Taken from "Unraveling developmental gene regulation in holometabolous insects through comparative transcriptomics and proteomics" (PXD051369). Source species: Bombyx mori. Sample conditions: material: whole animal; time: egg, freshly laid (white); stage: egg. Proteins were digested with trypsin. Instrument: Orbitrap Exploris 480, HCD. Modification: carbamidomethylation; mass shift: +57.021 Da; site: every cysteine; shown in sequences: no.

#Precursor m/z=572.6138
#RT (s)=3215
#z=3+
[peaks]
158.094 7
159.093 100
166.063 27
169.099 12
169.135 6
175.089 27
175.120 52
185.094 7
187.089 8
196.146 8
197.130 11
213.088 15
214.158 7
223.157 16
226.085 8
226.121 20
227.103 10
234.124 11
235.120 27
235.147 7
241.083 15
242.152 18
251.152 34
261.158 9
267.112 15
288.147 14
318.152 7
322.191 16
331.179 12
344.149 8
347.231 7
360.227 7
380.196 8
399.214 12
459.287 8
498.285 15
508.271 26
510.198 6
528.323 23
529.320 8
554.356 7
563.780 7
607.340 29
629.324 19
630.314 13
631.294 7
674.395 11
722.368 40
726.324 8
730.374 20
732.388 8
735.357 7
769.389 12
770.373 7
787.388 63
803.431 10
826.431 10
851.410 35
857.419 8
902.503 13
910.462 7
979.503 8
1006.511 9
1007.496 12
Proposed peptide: IHENENKEDVWFR 0.99
PTMs: none; Protein match: Phosphoribosylformylglycinamidine synthase (A0A8R1WNH8); Position in protein: 1207-1219; Species: Bombyx mori
Identified fragments:
mz,ion
158.094,y1-NH3
159.093,imm W
175.120,y1
223.157,a2
251.152,b2
322.191,y2
344.149,internal EDV
380.196,b3
508.271,y3
510.198,internal HENE
607.340,y4
722.368,y5
851.410,y6
979.503,y7